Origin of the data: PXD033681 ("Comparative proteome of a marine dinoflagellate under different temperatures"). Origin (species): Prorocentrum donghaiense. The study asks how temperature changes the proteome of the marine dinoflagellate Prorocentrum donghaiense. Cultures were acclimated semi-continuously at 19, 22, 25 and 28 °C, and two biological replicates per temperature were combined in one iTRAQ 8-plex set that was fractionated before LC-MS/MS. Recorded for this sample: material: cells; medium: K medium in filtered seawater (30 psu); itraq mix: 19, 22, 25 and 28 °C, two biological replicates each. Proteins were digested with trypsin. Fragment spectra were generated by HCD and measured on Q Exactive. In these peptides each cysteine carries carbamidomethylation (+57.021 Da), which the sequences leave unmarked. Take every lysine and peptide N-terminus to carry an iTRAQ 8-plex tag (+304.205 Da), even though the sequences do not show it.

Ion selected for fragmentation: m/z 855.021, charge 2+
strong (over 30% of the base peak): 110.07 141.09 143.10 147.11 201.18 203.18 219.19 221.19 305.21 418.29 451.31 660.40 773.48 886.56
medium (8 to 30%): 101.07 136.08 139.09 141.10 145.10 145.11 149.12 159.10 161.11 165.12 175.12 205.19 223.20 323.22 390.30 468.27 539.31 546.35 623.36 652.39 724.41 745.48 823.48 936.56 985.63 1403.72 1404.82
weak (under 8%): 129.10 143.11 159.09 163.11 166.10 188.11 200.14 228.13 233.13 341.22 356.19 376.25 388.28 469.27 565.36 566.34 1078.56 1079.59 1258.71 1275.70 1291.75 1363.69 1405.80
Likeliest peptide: LQNILVTGDK
Probability: 0.99
Other possibilities: none close
Mods: only the fixed ones
Formula: C62[13C]14H133N19[15N]2O22
Monoisotopic mass: 1708.0344 Da
Explained intensity: 36%
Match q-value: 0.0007
Protein match: Protein kinase domain-containing protein (PCOR1329_LOCUS57454, A0ABN9VHE1)
Location: 249-258
Neutral mass: 1708.027 Da
Peak identities: 101.07 = imm Q | 305.21 = tag ion | 390.30 = a1 | 418.29 = b1 | 451.31 = y1 | 546.35 = b2 | 566.34 = y2 | 623.36 = y3 | 660.40 = b3 | 724.41 = y4 | 745.48 = a4 | 773.48 = b4 | 823.48 = y5 | 886.56 = b5 | 936.56 = y6 | 985.63 = b6 | 1258.71 = b9 | 1291.75 = y9